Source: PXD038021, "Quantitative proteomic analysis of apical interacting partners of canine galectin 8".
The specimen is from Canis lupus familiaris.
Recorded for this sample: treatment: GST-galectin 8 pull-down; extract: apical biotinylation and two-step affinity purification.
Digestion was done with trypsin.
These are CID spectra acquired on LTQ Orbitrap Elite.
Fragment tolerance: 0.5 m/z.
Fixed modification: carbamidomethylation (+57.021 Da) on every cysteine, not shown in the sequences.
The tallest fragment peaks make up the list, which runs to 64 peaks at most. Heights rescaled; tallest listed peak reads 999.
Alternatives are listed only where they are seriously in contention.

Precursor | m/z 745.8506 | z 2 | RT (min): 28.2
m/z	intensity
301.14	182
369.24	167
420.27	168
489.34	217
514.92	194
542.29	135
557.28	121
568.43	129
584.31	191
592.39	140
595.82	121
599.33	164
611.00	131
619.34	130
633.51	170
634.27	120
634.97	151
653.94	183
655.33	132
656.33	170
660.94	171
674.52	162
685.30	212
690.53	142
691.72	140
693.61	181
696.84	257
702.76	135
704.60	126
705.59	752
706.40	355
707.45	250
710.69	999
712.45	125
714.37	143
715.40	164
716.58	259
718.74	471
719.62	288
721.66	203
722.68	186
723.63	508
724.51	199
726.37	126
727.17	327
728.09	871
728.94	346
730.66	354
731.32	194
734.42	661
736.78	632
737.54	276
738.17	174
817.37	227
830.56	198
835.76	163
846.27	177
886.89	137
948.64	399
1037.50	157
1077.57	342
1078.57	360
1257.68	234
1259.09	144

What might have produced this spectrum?
GNEIELENATGESK (prob. 99%)

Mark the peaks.
301.14 = b3; 420.27 = y4; 592.39 = y6; 656.33 = b6; 706.40 = y7; 736.78 = parent-H2O^2; 948.64 = y9; 1077.57 = y10; 1257.68 = b12

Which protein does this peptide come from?
ATP binding cassette subfamily B member 1 (ABCB1, A0A8I3N2I4), residues 634 to 647; the same sequence is also encoded elsewhere (other genes: 3).

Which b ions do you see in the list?
b3, b6 and b12.

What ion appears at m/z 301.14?
That's b3 at m/z 301.14, in other words the first 3 residues (GNE), charge 1+.

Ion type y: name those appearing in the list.
y4, y6, y7, y9 and y10.